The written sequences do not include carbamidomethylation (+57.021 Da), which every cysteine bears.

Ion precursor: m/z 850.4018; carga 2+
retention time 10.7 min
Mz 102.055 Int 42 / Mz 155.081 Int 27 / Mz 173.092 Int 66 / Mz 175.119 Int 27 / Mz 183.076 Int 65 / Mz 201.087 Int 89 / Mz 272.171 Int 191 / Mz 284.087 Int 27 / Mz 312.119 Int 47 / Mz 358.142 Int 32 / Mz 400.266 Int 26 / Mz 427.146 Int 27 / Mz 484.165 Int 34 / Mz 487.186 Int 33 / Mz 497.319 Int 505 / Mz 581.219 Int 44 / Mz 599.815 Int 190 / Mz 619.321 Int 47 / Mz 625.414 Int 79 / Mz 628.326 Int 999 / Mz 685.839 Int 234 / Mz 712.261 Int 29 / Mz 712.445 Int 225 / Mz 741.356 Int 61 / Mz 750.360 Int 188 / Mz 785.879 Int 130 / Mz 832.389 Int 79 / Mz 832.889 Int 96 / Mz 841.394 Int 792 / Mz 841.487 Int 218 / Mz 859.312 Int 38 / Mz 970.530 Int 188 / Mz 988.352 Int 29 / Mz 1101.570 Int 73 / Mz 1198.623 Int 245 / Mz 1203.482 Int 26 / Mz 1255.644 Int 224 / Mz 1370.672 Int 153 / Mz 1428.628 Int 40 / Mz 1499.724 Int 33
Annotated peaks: y1 175.119, y2 272.171, y3 400.266, y4 497.319, y5 625.414, y6 712.445, y7 841.487, y8 970.530, y9 1101.570, y10 1198.623, y10++ 599.815, y11 1255.644, y11++ 628.326, y12 1370.672, y12++ 685.839, y13 1499.724, y13++ 750.360, y14++ 785.879, b2 201.087, b8 859.312, b9 988.352, b11 1203.482, b13 1428.628, y11-H2O++ 619.321, y13-H2O++ 741.356, b2-H2O 183.076, b3-H2O 312.119, b4-H2O 427.146, b5-H2O 484.165, b6-H2O 581.219, b7-H2O 712.261, a1 102.055, a2 173.092, parent-H2O++ 841.394, int(GP) 155.081, int(PME) 358.142, int(PMEE) 487.186
What it could be:
* EAEDGPMEESKPKPR 99%
Modified residues: none | Mass error: +0.4 ppm | Bond coverage: 14 of 14 | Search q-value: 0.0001 | Observed mass: 1698.789 Da

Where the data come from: The sample under study is from Homo sapiens. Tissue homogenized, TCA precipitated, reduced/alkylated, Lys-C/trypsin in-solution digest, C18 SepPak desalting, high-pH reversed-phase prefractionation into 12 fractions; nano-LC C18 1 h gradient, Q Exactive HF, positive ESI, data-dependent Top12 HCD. Experimental condition: material: right atrium biopsy; clinical group: mitral valve regurgitation; fraction: 5. The proteins underwent trypsin digestion. For these spectra the fragmentation method was HCD.